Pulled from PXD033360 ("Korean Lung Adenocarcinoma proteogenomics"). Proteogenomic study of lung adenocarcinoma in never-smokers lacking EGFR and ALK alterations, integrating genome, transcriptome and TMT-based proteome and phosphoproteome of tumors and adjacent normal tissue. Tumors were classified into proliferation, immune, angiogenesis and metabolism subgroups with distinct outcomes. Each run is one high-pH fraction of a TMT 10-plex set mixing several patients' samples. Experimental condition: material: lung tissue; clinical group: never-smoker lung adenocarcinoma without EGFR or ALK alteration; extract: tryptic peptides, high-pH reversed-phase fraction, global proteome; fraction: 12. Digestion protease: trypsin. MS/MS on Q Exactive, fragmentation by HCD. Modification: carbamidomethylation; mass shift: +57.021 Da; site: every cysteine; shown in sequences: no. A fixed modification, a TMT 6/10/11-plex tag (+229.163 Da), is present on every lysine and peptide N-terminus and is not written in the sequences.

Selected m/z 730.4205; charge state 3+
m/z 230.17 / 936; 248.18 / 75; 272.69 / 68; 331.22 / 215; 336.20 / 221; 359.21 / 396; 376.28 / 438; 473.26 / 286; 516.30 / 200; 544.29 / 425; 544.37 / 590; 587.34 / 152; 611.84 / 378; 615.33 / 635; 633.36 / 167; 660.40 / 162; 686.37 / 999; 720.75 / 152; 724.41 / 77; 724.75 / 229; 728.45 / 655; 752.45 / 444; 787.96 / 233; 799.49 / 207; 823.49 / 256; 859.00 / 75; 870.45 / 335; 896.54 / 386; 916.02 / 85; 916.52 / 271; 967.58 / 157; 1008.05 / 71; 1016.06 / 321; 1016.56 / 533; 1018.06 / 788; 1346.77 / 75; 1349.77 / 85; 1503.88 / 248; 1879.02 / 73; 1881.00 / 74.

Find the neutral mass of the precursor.
2188.240 Da, from (m/z − 1.00728) × 3.

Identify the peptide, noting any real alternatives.
ENAAAPSPVRAPAPSPAK (confidence 99%)

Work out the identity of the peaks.
686.37 = b5 | 230.17 = cleaved tag | 728.45 = y5 | 615.33 = b4 | 544.37 = y3 | 752.45 = y13++ | 376.28 = y1 | 544.29 = b3 | 359.21 = b1 | 896.54 = y7 | 611.84 = b10++ | 870.45 = b7 | 473.26 = b2 | 823.49 = y15++ | 1503.88 = y13 | 787.96 = y14++ | 724.75 = precursor-NH3+++ | 331.22 = a1 | 799.49 = y6 | 516.30 = a3 | 660.40 = y11++ | 967.58 = y8 | 587.34 = a4 | 916.02 = y17++ | 724.41 = precursor-H2O+++ | 859.00 = y16++ | 272.69 = y3++

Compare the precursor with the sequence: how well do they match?
m/z (calc) = 730.4196; error = +1.2 ppm.

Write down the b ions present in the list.
b1, b2, b3, b4, b5, b7 and b10.